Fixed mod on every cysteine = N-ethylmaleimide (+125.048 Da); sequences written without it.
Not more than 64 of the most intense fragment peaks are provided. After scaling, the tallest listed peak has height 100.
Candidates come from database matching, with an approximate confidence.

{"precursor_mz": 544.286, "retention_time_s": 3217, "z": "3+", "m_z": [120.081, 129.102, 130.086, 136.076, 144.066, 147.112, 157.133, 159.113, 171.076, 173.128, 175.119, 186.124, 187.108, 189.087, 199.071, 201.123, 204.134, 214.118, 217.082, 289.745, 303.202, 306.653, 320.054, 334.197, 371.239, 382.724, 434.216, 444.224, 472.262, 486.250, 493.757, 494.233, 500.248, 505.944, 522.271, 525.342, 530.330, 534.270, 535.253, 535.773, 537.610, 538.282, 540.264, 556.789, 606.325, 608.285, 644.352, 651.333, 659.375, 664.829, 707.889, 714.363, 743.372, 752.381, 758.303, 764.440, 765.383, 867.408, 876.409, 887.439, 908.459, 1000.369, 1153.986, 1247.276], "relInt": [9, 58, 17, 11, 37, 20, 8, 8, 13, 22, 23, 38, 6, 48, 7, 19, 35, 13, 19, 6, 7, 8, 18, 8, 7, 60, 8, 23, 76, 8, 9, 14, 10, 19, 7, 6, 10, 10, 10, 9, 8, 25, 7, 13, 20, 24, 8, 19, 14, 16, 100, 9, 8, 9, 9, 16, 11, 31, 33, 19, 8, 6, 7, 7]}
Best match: DTPYRPHPHNLVGK, 99%
Modifications: none
Calculated monoisotopic mass: 1629.8376 Da
From protein: Embryonic polarity protein dorsal (dl, P15330)
Measured neutral mass: 1629.836 Da
Peak annotations: 129.102 [y1-H2O] | 130.086 [y1-NH3] | 136.076 [immonium Y] | 147.112 [y1] | 186.124 [y2-H2O] | 187.108 [y2-NH3] | 189.087 [a2] | 199.071 [b2-H2O] | 204.134 [y2] | 217.082 [b2] | 303.202 [y3] | 334.197 [y6++] | 382.724 [y7++] | 472.262 [y12+++] | 505.944 [y13+++] | 530.330 [y5] | 538.282 [p-H2O+++] | 608.285 [b10++] | 651.333 [int(PYRPH)] | 664.829 [b11++] | 707.889 [y12++] | 714.363 [b12++] | 764.440 [y7] | 867.408 [b7]

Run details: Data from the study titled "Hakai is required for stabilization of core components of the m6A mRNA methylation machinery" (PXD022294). organism=Drosophila melanogaster. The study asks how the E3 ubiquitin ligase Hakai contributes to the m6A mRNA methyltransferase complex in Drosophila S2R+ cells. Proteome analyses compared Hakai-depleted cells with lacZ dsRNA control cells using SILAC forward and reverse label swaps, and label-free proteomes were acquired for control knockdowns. The proteins had been digested by trypsin. Data were collected with HCD fragmentation on Q Exactive Plus.